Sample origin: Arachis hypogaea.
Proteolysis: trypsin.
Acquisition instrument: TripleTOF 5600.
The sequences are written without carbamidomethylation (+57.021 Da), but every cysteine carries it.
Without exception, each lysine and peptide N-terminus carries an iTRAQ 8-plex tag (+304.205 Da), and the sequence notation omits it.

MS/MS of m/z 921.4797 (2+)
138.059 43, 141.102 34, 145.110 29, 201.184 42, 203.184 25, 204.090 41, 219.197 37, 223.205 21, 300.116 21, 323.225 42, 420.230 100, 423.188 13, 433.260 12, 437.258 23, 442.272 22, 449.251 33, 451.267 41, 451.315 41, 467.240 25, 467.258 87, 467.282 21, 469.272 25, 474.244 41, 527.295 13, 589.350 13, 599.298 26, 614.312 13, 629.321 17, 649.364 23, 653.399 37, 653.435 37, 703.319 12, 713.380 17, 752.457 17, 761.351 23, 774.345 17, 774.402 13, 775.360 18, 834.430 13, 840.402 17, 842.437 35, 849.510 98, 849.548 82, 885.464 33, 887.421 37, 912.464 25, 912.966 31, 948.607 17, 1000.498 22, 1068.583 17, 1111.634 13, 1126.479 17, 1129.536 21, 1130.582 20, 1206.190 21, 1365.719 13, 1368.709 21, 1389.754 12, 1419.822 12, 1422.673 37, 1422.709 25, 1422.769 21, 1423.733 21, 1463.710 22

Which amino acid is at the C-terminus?
R (arginine).

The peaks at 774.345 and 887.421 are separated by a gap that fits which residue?
Peak-to-peak difference 113.076; matches leucine or isoleucine (L/I), residue mass 113.084.

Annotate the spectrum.
474.244 y4 | 703.319 y6 | 774.345 y7 | 887.421 y8 | 1000.498 y9 | 1422.709 y13 | 614.312 b3 | 713.380 b4 | 842.437 b5 | 1068.583 b7 | 1368.709 b10 | 834.430 b13(2+) | 912.464 precursor-H2O(2+) | 912.966 precursor-NH3(2+)

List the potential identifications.
N(deam)GHVEIIANDQGNR [0.99]

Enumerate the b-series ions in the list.
b3, b4, b5, b7, b10 and b13.

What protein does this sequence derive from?
Luminal-binding protein (Ahy_B03g064609, A0A444ZZY1), residues 54 to 67 (other genes whose proteins hold it: 3).

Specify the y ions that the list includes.
y4, y6, y7, y8, y9 and y13.

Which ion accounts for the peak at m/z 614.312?
Assignment for m/z 614.312: b3, i.e. the first 3 residues (NGH), charge 1+.